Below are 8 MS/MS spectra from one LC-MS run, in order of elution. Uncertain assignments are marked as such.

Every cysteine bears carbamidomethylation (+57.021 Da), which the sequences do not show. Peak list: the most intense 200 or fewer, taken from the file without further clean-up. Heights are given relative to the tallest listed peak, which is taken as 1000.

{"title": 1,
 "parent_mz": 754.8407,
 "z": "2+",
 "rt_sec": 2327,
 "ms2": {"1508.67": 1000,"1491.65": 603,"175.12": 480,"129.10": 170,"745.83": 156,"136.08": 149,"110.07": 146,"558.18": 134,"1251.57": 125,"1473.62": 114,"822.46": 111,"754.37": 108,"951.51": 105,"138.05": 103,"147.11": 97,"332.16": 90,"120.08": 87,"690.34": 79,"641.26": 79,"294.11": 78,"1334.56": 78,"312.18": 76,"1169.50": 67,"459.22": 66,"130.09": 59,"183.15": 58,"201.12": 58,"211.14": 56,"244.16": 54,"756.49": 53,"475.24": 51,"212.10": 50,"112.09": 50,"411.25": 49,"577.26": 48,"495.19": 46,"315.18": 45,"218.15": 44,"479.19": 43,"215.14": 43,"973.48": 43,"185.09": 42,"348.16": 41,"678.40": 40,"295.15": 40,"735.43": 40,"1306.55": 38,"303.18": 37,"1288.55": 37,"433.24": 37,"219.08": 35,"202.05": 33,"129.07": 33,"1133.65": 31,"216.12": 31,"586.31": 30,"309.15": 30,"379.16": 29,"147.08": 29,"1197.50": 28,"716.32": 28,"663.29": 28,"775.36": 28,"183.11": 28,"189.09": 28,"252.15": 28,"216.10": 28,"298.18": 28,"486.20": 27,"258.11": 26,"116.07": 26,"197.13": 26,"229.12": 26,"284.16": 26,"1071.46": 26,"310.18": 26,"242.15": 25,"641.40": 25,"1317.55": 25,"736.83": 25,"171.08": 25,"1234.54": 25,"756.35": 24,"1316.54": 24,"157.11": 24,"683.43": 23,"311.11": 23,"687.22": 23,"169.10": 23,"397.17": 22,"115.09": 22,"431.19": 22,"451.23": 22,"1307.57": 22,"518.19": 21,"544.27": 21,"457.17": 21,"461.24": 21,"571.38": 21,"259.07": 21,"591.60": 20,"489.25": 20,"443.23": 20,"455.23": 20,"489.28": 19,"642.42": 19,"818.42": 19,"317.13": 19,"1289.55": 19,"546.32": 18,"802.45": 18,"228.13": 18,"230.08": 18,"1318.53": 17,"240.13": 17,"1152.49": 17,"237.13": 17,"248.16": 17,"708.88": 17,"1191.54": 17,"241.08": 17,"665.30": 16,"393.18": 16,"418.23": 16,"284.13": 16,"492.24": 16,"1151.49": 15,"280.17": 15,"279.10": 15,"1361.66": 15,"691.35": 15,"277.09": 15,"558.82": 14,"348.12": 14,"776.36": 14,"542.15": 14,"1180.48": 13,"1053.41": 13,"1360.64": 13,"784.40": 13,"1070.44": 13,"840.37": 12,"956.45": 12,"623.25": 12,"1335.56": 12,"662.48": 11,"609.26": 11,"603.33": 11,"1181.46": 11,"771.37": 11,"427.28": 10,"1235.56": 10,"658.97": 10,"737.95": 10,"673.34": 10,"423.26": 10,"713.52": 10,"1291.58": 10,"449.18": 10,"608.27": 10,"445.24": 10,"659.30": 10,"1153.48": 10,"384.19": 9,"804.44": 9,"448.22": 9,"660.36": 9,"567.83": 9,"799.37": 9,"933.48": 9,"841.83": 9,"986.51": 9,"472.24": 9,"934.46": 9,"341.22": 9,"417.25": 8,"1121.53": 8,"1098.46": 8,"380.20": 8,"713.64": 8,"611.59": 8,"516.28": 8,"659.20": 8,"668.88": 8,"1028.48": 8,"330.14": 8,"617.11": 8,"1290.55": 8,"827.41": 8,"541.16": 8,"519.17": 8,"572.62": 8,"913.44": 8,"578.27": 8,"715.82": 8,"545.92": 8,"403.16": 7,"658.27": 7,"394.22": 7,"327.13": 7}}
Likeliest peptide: not identified

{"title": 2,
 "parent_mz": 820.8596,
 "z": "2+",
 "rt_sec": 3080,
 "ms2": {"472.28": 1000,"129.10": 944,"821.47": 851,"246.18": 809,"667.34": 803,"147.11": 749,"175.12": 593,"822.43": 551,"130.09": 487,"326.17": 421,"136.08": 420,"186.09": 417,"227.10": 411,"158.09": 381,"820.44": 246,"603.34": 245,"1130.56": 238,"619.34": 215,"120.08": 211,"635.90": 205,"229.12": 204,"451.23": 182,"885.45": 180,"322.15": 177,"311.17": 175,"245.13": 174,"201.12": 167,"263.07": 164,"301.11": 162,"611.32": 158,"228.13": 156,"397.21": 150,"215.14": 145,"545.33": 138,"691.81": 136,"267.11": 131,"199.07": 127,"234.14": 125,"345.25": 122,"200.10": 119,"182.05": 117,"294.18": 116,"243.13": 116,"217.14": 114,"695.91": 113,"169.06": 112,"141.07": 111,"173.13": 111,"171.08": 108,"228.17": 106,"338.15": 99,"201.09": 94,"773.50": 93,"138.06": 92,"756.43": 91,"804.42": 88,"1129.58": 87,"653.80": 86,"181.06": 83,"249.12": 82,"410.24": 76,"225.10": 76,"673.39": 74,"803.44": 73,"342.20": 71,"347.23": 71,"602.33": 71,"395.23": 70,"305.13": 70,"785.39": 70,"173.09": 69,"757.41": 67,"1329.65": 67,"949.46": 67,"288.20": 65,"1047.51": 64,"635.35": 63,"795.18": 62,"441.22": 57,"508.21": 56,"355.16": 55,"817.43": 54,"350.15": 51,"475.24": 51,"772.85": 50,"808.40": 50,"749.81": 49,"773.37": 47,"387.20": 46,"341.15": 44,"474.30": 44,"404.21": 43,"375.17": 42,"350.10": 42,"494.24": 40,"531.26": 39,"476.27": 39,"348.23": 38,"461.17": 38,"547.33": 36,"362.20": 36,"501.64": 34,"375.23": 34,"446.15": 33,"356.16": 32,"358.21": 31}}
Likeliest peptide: unidentified

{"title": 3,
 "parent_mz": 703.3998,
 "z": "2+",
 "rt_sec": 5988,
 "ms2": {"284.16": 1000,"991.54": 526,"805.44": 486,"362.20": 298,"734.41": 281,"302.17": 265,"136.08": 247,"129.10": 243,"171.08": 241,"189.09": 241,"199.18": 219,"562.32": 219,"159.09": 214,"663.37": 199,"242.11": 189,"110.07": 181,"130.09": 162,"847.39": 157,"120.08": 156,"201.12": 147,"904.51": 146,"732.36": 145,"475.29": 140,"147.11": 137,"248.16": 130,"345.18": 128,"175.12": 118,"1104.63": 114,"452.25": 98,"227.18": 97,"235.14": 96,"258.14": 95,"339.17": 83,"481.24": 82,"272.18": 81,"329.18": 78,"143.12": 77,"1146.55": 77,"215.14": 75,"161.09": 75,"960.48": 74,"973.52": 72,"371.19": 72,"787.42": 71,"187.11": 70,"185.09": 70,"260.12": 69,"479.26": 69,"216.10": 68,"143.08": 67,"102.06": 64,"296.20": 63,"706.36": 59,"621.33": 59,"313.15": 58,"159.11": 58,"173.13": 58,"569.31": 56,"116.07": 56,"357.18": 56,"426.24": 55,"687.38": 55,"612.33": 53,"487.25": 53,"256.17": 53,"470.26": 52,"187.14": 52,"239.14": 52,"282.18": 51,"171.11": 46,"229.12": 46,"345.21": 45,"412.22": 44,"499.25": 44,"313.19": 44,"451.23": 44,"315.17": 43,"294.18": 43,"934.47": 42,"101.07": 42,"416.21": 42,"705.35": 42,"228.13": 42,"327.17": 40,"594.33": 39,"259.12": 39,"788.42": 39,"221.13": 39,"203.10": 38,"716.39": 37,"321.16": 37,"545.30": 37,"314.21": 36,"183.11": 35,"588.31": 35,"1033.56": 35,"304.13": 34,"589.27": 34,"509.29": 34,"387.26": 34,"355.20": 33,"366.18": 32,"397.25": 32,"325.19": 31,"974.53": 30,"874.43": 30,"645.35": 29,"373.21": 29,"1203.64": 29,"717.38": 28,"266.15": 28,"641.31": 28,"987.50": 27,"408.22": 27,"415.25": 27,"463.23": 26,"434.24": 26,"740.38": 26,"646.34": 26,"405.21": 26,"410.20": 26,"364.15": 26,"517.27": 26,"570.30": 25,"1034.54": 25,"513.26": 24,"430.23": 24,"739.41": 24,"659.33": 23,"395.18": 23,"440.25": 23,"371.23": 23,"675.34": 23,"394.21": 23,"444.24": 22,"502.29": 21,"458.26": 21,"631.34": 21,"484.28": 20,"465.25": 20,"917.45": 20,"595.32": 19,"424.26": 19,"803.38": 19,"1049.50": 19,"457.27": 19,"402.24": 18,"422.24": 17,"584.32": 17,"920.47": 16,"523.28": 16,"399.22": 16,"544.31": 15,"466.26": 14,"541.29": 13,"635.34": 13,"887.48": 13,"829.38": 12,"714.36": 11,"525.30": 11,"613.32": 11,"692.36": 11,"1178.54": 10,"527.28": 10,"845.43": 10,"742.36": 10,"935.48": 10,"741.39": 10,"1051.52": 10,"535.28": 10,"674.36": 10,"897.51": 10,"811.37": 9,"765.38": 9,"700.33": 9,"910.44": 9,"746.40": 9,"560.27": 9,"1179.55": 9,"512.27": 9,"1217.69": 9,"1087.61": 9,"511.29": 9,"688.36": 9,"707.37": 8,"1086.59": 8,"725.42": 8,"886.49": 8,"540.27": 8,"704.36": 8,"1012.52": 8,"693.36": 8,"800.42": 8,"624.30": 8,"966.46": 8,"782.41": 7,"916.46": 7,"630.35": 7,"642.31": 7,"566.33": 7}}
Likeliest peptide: no confident match

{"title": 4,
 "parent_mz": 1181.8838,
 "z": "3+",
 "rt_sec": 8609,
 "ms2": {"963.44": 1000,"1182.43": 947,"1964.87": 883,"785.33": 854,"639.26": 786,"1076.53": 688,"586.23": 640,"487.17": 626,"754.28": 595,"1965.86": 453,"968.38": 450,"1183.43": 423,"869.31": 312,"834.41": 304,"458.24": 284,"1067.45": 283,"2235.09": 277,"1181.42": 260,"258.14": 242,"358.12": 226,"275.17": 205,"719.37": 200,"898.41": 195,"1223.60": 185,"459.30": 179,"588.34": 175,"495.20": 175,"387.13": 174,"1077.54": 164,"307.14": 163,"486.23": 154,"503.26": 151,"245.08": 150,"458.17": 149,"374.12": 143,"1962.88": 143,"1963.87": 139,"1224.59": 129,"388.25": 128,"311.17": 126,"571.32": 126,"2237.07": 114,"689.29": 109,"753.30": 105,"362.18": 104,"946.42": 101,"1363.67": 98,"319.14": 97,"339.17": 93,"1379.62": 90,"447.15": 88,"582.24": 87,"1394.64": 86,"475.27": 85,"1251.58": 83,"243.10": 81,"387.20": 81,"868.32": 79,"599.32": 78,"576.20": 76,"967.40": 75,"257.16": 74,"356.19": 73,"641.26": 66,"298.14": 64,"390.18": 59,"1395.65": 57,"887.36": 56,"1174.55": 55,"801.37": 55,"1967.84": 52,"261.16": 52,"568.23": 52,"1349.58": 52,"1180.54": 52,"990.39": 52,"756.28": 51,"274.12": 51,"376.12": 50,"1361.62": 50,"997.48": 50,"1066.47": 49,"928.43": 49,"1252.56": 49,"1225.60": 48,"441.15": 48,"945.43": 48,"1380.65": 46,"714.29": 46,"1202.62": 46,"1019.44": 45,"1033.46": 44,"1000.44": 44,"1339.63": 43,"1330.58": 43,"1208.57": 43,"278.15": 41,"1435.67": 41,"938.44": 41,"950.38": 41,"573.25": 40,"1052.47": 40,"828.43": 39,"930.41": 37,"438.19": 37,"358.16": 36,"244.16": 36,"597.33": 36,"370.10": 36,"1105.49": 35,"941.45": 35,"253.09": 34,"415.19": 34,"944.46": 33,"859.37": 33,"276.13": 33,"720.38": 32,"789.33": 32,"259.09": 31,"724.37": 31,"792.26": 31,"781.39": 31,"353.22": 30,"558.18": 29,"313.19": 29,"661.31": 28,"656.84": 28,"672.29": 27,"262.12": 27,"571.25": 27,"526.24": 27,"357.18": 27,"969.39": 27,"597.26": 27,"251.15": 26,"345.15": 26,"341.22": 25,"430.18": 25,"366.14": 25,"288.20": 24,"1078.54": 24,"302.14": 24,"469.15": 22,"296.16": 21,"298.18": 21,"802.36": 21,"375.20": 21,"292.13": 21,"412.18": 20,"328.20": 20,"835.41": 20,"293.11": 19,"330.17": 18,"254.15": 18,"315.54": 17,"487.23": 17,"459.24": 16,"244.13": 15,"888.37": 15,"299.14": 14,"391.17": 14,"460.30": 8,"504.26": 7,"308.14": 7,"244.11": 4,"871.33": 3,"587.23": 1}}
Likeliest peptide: no confident match

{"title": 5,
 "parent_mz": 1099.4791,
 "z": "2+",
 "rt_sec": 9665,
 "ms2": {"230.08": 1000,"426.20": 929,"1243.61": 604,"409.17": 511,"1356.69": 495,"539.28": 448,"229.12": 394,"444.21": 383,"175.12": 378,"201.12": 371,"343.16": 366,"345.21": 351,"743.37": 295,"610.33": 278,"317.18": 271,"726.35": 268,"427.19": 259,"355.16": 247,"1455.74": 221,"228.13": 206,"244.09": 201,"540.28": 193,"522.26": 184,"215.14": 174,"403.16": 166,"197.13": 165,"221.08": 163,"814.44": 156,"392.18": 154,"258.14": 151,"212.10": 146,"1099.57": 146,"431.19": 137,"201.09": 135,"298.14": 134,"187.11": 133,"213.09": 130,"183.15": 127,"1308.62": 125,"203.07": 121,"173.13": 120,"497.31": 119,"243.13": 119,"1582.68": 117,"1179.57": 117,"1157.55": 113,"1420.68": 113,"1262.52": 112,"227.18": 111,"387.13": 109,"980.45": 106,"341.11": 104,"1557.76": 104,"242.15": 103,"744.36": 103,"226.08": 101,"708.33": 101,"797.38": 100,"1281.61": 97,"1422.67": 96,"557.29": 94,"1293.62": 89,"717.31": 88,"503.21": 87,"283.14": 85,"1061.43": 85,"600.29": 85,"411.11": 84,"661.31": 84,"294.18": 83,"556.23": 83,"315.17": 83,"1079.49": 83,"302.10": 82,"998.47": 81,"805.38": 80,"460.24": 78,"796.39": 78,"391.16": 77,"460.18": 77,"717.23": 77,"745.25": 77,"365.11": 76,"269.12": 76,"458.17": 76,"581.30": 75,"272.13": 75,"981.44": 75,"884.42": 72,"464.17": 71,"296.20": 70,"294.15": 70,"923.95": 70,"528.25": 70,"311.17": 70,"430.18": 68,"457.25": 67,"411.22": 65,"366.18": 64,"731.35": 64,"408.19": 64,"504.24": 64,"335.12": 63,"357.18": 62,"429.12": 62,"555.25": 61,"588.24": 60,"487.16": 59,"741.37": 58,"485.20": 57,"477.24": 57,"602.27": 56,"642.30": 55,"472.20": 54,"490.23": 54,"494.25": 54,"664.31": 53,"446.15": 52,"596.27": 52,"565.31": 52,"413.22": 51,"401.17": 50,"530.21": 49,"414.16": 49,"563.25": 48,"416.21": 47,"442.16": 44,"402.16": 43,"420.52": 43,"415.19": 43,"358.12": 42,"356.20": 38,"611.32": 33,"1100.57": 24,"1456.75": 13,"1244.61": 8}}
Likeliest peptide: unidentified

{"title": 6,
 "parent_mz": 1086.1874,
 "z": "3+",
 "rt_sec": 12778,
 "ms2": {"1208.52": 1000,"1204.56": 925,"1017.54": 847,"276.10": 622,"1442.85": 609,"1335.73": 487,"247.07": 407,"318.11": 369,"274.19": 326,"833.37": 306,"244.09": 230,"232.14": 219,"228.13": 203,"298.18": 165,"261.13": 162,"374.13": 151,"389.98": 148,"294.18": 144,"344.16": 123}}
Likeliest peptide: unknown

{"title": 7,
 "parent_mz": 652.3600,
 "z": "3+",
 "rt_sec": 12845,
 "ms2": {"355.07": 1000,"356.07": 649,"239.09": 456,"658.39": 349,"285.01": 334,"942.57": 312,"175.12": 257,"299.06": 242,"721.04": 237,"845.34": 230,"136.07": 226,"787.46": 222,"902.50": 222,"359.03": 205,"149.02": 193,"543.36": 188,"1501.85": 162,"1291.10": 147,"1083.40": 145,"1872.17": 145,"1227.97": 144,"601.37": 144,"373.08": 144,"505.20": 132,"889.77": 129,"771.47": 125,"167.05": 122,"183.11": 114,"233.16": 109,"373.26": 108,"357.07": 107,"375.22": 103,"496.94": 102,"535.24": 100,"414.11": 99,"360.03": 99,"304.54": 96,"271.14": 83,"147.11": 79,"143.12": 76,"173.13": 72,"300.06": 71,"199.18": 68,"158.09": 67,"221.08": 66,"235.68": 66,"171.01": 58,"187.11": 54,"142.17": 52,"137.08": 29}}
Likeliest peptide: no peptide assigned

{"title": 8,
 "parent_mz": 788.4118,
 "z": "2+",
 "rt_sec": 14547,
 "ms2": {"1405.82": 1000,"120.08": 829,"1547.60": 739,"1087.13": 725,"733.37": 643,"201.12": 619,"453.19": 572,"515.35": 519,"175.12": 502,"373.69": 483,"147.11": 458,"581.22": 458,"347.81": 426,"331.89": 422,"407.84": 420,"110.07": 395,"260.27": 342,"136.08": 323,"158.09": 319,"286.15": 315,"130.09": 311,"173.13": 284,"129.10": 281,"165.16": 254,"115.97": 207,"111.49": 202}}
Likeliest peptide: unknown

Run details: Source species: Schistosoma mansoni. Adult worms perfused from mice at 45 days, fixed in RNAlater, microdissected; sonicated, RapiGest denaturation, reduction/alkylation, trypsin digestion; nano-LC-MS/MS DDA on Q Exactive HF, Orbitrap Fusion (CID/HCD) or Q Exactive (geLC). Sample conditions: material: male head; time: adult, 45 days after mouse infection; sex: male. Peptides were generated by digestion with trypsin.